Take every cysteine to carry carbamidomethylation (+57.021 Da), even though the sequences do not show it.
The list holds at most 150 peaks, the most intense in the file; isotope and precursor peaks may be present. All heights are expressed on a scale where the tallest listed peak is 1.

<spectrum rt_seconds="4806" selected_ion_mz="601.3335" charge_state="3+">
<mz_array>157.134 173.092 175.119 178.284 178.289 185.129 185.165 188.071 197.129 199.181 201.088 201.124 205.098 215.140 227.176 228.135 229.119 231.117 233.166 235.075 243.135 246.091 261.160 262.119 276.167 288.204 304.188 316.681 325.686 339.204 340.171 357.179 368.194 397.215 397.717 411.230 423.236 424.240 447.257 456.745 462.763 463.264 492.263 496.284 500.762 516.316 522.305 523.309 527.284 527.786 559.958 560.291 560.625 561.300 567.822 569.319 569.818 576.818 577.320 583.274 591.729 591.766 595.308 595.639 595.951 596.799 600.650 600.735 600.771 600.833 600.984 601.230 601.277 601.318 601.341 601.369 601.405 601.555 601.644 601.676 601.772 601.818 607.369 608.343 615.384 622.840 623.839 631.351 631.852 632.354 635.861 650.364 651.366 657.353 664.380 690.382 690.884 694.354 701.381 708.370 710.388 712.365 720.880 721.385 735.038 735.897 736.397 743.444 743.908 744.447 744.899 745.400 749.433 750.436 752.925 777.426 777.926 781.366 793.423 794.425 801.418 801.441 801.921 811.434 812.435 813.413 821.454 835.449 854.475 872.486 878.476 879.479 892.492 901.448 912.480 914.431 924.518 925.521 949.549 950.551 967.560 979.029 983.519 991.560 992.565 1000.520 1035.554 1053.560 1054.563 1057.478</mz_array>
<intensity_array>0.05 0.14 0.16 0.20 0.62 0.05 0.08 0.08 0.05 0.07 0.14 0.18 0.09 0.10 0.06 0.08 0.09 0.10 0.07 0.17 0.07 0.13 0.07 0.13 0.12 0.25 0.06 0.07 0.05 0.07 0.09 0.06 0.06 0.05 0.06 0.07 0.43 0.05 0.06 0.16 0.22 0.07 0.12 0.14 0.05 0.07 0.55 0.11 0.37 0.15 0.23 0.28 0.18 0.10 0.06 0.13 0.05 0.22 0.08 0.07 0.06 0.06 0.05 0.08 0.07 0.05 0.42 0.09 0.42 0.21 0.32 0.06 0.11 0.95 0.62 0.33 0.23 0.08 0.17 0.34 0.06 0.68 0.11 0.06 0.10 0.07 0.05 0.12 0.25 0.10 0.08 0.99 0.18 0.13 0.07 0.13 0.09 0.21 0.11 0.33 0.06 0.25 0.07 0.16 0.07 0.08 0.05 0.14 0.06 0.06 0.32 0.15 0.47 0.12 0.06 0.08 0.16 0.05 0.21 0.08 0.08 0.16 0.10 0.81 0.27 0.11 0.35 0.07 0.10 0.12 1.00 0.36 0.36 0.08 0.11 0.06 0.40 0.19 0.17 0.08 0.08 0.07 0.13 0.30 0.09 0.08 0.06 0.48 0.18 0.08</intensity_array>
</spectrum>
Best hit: unknown
Observed mass: 1800.979 Da

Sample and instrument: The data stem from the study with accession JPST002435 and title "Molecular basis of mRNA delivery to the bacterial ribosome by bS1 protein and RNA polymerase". Sample from Escherichia coli. Digestion protease: trypsin. Instrument used: Orbitrap Fusion Lumos. Fragmentation used: HCD.